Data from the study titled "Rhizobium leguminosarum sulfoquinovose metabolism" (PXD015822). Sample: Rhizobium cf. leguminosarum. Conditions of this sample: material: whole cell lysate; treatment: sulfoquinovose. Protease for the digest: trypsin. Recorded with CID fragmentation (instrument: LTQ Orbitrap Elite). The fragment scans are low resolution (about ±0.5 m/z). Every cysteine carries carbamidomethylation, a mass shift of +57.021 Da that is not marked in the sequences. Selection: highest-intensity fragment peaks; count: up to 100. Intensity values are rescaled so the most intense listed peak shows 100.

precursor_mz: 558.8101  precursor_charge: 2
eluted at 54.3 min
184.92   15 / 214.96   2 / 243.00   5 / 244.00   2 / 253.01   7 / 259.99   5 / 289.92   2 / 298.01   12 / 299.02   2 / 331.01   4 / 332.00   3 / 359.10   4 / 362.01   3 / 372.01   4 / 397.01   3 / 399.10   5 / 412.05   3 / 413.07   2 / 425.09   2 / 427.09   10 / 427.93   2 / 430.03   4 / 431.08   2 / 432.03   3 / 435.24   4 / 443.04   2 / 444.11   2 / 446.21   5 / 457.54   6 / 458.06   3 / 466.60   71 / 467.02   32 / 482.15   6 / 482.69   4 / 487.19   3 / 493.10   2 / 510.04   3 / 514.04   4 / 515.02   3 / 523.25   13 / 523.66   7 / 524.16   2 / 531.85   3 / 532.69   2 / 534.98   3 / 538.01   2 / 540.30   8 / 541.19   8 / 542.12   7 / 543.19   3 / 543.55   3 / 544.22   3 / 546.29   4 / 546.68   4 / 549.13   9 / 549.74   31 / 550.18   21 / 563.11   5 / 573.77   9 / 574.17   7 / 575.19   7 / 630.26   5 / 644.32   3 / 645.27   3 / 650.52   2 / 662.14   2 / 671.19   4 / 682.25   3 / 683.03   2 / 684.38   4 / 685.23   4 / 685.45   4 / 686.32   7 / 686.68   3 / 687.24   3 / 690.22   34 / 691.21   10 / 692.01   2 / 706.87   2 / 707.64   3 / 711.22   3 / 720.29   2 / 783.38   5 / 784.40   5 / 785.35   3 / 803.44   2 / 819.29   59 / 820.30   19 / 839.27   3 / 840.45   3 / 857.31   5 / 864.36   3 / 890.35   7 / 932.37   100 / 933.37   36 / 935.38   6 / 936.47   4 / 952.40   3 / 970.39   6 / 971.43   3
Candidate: ALLEDESVLK, 99%
Modifications: none; Elemental formula: C49H85N11O18; Precursor error: -1.6 ppm; Neutral mass: 1115.606 Da
Peak identities: y8 at 932.37, y8^2 at 466.60, y7 at 819.29, y8 13C at 933.37, y6 at 690.22, prec-H2O^2 at 549.74, y7 13C at 820.30, b2 at 184.92, y9^2 at 523.25, b3 at 298.01, y6 13C at 691.21, b4 at 427.09, b9 at 970.39, b8 at 857.31, y2 at 259.99, a4 at 399.10, y2-NH3 at 243.00, y4 at 446.21, b6 at 671.19, y3 at 359.10, b8-H2O at 839.27, b9-H2O at 952.40, b9 13C at 971.43, b4 13C at 427.93